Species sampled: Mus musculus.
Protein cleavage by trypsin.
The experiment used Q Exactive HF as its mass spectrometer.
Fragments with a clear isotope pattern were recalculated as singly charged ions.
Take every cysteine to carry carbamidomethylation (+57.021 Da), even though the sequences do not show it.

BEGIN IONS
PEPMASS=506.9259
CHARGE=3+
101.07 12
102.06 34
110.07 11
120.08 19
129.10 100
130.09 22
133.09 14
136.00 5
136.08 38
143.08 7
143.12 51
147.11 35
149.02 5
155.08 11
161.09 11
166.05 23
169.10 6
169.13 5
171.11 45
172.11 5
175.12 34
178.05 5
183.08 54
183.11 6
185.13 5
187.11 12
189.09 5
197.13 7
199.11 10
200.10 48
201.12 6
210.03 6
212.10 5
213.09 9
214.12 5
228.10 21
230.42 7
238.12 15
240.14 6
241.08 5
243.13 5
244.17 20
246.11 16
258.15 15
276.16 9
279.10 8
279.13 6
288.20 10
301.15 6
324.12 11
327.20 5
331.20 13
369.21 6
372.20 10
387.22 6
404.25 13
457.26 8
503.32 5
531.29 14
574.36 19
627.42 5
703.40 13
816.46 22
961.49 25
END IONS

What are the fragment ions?
101.07 = imm Q | 102.06 = imm E | 129.10 = y1-H2O | 130.09 = y1-NH3 | 147.11 = y1 | 172.11 = a2 | 183.08 = b2-NH3 | 200.10 = b2 | 228.10 = int TSG-H2O | 246.11 = int TSG | 258.15 = y2-H2O | 276.16 = y2 | 301.15 = b3 | 387.22 = y3-NH3 | 404.25 = y3 | 503.32 = y4 | 574.36 = y5 | 703.40 = y6 | 961.49 = y8

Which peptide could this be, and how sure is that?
{"AQTSGIEEEAVKEK": 0.99}

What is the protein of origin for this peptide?
Protein AF-10 (Mllt10, O54826), residues 453 to 466.

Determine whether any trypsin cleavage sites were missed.
After K12; 1 in total.

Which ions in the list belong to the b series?
b2 and b3.

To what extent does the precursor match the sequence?
The error is -1.0 ppm relative to the theoretical m/z of 506.9264.